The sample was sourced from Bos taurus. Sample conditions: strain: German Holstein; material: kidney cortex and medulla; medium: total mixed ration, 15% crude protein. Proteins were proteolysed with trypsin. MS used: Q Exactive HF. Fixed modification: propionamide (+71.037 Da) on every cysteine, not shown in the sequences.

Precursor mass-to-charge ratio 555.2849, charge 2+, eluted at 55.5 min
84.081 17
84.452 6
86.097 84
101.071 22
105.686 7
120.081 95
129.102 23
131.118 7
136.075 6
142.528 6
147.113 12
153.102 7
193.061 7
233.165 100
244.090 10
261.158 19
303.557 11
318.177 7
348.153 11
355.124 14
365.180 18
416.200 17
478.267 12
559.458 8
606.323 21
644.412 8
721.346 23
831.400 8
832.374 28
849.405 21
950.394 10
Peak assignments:
y1 147.113
y2 365.180
y3 478.267
y5 606.323
y6 721.346
y7 849.405
b2 261.158
y1-H2O 129.102
y2-NH3 348.153
y7-H2O 831.400
y7-NH3 832.374
y7-H2O++ 416.200
a2 233.165
int. QD 244.090
imm. K-NH3 84.081
imm. L/I 86.097
imm. Q 101.071
imm. F 120.081
Peptide: FLQDGALW[Dioxidation]K [0.90]
Monoisotopic mass: 1108.5553 Da | Share of listed intensity explained: 84% | Bonds covered: 6 of 8 | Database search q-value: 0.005 | Protein match: NADH dehydrogenase [ubiquinone] 1 beta subcomplex subunit 6 (NDUFB6, Q02367) | Taxon: Bos taurus | Order taken from the database: F1-L2, G5-A6